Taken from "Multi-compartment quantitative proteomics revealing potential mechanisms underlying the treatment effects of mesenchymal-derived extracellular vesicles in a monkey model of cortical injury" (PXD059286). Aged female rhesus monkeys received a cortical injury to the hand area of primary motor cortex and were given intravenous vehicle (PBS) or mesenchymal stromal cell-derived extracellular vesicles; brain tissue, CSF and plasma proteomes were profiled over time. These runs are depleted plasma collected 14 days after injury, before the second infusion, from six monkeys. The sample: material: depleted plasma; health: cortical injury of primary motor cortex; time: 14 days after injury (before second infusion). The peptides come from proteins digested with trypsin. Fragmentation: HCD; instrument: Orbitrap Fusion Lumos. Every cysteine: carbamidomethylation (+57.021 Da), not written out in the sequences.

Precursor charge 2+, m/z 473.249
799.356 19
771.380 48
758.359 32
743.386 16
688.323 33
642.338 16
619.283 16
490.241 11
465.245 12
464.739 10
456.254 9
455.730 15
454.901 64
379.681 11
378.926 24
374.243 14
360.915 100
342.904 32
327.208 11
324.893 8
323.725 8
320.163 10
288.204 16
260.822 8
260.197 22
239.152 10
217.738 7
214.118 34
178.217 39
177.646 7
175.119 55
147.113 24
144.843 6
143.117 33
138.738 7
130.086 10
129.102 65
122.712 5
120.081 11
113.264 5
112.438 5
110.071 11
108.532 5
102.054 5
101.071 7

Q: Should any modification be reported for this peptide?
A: Modifications to report: none.

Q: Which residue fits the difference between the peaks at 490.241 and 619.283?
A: The gap amounts to 129.042; the matching residue is glutamate (E) at residue mass 129.043.

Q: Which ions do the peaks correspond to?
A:
ion	m/z
y1+ +R	175.119
y3+ +WE	490.241
y4+ +E	619.283
b4+	456.254
b5+ +W	642.338
b6+ +E	771.380
y5-NH3+	758.359
y5-NH3++	379.681
a2+	143.117
a6+	743.386
precursor-NH3++	464.739
imm(E)	102.054
precursor-NH3++ isotope	465.245

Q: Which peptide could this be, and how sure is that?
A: GLREWER
Estimated confidence: very likely

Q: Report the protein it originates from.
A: Apolipoprotein B-100 (APOB, F7CEU1), residues 3962 to 3968; number of other genes with the same peptide: 1.

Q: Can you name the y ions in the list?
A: y1, y3 and y4.

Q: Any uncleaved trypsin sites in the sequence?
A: Yes, 1: after R3.